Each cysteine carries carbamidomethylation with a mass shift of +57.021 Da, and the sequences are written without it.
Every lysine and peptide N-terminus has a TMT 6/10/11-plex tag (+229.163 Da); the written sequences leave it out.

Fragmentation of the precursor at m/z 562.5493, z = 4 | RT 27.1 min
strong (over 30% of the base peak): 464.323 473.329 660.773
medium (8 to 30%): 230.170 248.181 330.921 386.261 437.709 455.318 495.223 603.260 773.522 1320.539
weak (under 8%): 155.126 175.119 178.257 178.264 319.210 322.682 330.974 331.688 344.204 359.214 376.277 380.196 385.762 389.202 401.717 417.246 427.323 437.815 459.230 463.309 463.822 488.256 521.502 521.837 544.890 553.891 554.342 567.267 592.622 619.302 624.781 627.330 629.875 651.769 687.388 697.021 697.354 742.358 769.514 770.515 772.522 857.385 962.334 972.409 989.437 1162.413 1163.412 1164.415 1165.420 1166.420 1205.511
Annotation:
cleaved tag	230.17
b3^2+	322.68
b1	359.21
y1	376.28
b4^2+	380.20
b5^2+	437.71
y2-H2O	455.32
y4^2+	464.32
y2	473.33
b2	488.26
b6^2+	495.22
y5^2+	521.84
b8^2+	603.26
b3-NH3	627.33
y7^2+	629.88
b9-H2O^2+	651.77
b9^2+	660.77
y8^2+	687.39
b4-NH3	742.36
b5-NH3	857.39
b6-NH3	972.41
b6	989.44
b8	1205.51
b9	1320.54
Sequence: EERDDDTDDPKPK (very strong, 99%)
Modifications: only the fixed ones | Chemical formula: C86[13C]12H158N21[15N]3O35 | Precursor error: +2.0 ppm | Cleavages seen: 10 of 12 | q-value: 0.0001 | Residues the ladder does not order: T7-D8, P10-K11

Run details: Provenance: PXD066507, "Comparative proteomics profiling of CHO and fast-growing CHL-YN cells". Taxonomy: Cricetulus griseus. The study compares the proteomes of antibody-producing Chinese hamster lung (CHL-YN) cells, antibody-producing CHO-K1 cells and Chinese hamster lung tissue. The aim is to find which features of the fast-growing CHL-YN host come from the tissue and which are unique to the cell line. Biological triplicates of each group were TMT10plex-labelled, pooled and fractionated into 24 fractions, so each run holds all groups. Sample details: tmt channels: CHO-K1-IgG cells, CHL-YN-IgG cells, lung tissue (triplicates); fraction: 24. Proteins were subjected to digestion with trypsin. Instrument: Orbitrap Fusion Lumos; fragmentation: HCD.